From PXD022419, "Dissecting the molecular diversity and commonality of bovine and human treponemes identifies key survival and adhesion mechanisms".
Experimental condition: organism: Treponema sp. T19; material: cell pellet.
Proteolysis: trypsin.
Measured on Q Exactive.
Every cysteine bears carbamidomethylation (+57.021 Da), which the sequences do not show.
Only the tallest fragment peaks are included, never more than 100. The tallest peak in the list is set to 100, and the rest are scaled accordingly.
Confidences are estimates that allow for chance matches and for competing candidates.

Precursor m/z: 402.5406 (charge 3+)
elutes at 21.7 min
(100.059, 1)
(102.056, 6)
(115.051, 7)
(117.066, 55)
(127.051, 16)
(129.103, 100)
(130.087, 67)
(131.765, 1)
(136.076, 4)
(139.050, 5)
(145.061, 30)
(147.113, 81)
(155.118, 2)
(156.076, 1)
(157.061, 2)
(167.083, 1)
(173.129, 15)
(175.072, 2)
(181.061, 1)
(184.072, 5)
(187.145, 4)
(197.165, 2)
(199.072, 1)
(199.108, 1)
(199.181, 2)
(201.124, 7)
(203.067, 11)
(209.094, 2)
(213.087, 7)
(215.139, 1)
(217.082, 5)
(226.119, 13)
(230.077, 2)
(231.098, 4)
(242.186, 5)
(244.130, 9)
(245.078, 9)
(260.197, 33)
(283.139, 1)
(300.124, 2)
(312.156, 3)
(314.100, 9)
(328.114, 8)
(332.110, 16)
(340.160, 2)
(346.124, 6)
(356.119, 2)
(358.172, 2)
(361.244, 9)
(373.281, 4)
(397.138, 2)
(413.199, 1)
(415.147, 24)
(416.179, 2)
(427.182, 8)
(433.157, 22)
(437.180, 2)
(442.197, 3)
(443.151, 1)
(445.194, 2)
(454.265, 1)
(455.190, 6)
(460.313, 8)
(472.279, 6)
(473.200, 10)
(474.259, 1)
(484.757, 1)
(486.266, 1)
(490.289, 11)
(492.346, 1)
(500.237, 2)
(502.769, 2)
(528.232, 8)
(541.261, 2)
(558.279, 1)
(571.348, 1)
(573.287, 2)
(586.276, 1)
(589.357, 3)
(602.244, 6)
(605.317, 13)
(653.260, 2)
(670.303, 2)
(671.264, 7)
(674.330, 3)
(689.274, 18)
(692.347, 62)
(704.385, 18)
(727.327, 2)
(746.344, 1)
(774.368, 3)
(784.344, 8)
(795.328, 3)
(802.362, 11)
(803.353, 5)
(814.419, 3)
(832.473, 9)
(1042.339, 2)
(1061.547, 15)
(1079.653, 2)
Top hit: GSGGDKDESLIK
Est. probability: 0.99
Other possibilities: none
Mass error: +5.3 ppm
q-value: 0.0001
Fragment matches: imm E at 102.056 | a2 at 117.066 | b2-H2O at 127.051 | y1-H2O at 129.103 | y1-NH3 at 130.087 | b2 at 145.061 | y1 at 147.113 | b3-H2O at 184.072 | y3²⁺ at 187.145 | internal GGD at 230.077 | y2-H2O at 242.186 | y2 at 260.197 | b7-H2O²⁺ at 300.124 | internal DES-H2O at 314.100 | internal DES at 332.110 | b5-H2O at 356.119 | internal GGDK at 358.172 | y3 at 373.281 | internal GDKD at 416.179 | internal DESL at 445.194 | y4 at 460.313 | y8²⁺ at 474.259 | y9²⁺ at 502.769 | y5-H2O at 571.348 | y5 at 589.357 | y6 at 704.385 | y7 at 832.473 | y10 at 1061.547